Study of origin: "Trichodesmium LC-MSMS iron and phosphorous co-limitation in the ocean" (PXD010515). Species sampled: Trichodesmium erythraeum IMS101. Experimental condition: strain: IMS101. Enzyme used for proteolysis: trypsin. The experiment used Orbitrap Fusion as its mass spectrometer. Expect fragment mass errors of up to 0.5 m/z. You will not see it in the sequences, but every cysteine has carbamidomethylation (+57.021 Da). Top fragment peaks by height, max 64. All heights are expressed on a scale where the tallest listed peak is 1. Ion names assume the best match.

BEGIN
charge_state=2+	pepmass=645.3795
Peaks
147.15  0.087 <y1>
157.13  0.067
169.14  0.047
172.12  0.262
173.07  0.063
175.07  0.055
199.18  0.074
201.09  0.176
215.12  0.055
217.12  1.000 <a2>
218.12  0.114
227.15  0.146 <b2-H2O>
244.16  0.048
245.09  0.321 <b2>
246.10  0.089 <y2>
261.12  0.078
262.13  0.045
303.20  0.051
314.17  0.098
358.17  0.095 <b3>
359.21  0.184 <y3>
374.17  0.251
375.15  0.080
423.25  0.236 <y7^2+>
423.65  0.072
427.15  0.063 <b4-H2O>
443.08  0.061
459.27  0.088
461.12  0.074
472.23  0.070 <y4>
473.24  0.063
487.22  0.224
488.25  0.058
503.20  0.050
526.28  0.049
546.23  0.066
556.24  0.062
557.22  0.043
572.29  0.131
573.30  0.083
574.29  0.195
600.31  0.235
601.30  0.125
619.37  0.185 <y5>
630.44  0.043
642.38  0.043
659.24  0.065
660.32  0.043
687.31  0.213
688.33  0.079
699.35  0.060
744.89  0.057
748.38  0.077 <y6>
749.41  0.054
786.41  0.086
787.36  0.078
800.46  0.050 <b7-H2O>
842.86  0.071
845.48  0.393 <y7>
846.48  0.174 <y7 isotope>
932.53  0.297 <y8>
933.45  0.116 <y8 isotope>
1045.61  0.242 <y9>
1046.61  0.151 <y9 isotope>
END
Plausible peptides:
* MLLSPEFLLVK | 99%
Modified residues: none; Molecular formula: C62H104N12O15S; Monoisotopic mass: 1288.7465 Da; Precursor mass error: -1.6 ppm; Explained intensity: 49%; Protein: ParB/Sulfiredoxin domain-containing protein (Tery_0144, Q11A35); Protein positions: 1-11; Residues the ladder does not order: M1-L2